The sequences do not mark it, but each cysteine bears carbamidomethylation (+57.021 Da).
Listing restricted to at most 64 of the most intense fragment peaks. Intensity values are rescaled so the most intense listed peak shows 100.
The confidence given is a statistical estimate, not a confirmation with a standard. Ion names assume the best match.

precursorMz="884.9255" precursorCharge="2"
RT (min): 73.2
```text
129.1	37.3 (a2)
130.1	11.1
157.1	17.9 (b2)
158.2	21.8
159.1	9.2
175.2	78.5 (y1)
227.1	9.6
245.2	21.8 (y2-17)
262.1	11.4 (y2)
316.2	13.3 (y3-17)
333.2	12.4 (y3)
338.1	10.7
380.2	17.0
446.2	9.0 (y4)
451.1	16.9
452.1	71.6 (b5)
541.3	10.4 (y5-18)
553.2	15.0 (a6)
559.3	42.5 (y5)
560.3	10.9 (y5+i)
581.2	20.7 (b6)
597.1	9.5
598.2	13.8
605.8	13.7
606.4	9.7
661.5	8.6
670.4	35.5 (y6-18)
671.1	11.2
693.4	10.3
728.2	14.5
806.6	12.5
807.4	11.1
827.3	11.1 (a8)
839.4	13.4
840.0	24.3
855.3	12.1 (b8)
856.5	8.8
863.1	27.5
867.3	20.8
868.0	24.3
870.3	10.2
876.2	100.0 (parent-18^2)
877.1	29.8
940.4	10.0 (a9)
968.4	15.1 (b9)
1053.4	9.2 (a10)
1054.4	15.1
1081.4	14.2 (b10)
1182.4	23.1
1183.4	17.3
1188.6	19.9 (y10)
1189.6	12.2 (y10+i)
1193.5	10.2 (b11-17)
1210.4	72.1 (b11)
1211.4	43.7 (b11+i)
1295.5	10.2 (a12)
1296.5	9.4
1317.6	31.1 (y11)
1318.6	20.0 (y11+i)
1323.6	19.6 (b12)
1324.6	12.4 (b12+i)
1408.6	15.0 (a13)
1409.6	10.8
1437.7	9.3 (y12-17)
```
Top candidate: GVGTDENCLIEILASR with a sodium ion in place of a proton (+21.982 Da) (unlocalised)
How sure: good, 90%
Lower-ranked matches: n/a
Taxon: Homo sapiens

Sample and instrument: The sample under study is from Homo sapiens. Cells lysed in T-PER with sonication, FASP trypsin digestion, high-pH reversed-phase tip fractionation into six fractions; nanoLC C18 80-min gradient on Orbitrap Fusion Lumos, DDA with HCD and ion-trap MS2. Sample details: run type: fraction series; strain: HCCLM3; material: cultured cells; health: hepatocellular carcinoma; medium: DMEM with 10% fetal bovine serum; extract: whole-cell lysate tryptic peptides, high-pH reversed-phase fractionated; fraction: 4. Digestion: trypsin. Note that fragmentation was by HCD. Fragment masses are of low resolution, good to about 0.5 m/z.